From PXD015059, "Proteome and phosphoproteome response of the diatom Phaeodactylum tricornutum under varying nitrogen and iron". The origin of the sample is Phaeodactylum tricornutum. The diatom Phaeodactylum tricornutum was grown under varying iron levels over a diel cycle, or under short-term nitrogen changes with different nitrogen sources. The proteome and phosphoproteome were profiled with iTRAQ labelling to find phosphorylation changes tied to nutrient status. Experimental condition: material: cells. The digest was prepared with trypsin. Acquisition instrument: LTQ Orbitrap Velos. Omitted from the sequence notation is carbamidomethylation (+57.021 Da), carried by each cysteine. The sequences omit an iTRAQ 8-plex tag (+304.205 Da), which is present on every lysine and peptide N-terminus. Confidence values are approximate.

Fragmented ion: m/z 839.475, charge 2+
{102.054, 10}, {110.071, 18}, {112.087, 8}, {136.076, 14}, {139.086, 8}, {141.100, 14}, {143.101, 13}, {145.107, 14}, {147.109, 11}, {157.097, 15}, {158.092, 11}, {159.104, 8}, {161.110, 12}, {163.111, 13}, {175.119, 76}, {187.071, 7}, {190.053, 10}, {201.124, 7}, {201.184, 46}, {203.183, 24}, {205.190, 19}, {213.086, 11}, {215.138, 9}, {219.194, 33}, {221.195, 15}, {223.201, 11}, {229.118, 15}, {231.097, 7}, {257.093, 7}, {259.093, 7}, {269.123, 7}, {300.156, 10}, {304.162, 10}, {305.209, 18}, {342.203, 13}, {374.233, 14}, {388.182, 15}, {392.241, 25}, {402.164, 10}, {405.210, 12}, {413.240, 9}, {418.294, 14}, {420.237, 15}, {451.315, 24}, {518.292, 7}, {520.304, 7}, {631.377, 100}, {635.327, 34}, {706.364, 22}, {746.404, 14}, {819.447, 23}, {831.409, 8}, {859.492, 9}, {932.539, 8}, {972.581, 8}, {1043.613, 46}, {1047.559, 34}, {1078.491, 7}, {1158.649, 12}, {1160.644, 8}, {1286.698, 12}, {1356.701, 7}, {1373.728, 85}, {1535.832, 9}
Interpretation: SQDALLDLLTER [high]
Formula: C65[13C]7H124N19[15N]O25
Monoisotopic mass: 1676.9252 Da
Matched intensity: 53%
Bond coverage: 11 of 11
Protein: Condensin complex subunit 1 C-terminal domain-containing protein (SMC, B5Y4W4)
Location: 383-394
Species: Phaeodactylum tricornutum
Fragment assignments: 102.054 is imm E, 112.087 is imm R-NH3, 158.092 is y1-NH3, 175.119 is y1, 187.071 is int DA, 201.124 is int LD-CO, 213.086 is int TE-H2O, 215.138 is int LT, 229.118 is int LD, 231.097 is int TE, 300.156 is int DAL, 304.162 is y2, 342.203 is int LLD, 388.182 is y3-NH3, 392.241 is b1, 405.210 is y3, 413.240 is int DALL, 518.292 is y4, 520.304 is b2, 631.377 is y5, 635.327 is b3, 706.364 is b4, 746.404 is y6, 819.447 is b5, 859.492 is y7, 932.539 is b6, 972.581 is y8, 1043.613 is y9, 1047.559 is b7, 1158.649 is y10, 1160.644 is b8, 1286.698 is y11